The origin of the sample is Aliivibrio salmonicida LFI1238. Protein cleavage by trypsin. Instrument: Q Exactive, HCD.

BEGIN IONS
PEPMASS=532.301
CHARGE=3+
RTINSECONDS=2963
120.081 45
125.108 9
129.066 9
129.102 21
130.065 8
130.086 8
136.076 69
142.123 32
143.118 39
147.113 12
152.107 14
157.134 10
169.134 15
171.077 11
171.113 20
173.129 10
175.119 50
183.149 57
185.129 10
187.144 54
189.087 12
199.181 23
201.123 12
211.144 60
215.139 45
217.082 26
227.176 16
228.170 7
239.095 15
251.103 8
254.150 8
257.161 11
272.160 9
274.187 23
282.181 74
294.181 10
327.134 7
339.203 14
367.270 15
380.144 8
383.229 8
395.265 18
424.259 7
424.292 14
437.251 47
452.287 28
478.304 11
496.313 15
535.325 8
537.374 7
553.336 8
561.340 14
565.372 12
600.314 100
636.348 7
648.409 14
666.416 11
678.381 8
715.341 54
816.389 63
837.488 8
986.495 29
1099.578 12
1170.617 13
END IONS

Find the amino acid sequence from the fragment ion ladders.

The precursor ion (m/z 532.301, charge 3+) has a neutral mass of 1593.881 Da.

y ions read from the C-terminal end; the starting point is water plus a proton (19.018):
y1 175.119: +156.101 = R
y2 274.187: +99.068 = V
y3 437.251: +163.064 = Y
y4 600.314: +163.063 = Y
y5 715.341: +115.027 = D
y6 816.389: +101.048 = T
y8 986.495: +170.106 = perhaps A + V, or G + L/I (order unknown)
y9 1099.578: +113.083 = L/I
y10 1170.617: +71.039 = A
The last y ion falls 424.27 short of MH+, which corresponds to a stretch that the mass alone does not identify

b ladder, starting at 1.007 for a proton, read from the N-terminus:
b2 215.139: +214.132 = perhaps L/I + T (order unknown)
b ion 496.313: +281.174 = a stretch that the mass alone does not identify
b ion 666.416: +170.103 = perhaps A + V, or G + L/I (order unknown)

Given the precursor mass, the b ion at 215.139 and the y ion at 1170.617 break bonds that are 210.14 apart: perhaps L/I + P (order unknown)
Given the precursor mass, the b ion at 666.416 and the y ion at 986.495 break bonds that are 57.02 apart: G
Given the precursor mass, the b ion at 666.416 and the y ion at 816.389 break bonds that are 113.09 apart: L/I

Reading, N- to C-terminus: {214.132}{210.14}ALGLTDYYVR (unresolved stretches are given as masses). Any L could be I.

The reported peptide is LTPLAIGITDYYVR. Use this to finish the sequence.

LT weighs 214.132, for the gap of 214.132.
PL weighs 210.137, for the gap of 210.14.
Calculated mass 1593.877 Da; observed 1593.881 Da.

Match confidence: almost certain
Peak assignments: y1 at 175.12, y2 at 274.19, y3 at 437.25, y4 at 600.31, y5 at 715.34, y6 at 816.39, y8 at 986.50, y9 at 1099.58, y10 at 1170.62, b2 at 215.14, b5 at 496.31, b7 at 666.42, y2-NH3 at 257.16, b3-H2O at 294.18, b5-H2O at 478.30, b7-H2O at 648.41, a2 at 187.14, int. IG-CO at 143.12, int. LA-CO at 157.13, int. IG at 171.11, int. PL-CO at 183.15, int. LA at 185.13, int. TD-CO at 189.09, int. PL at 211.14, int. TD at 217.08, int. GIT-H2O at 254.15, int. GIT at 272.16, int. PLA at 282.18, int. YY at 327.13, int. TDY at 380.14, int. TPLA at 383.23, int. PLAI at 395.27, int. PLAIG at 452.29, int. PLAIGI at 565.37, imm(Y) at 136.08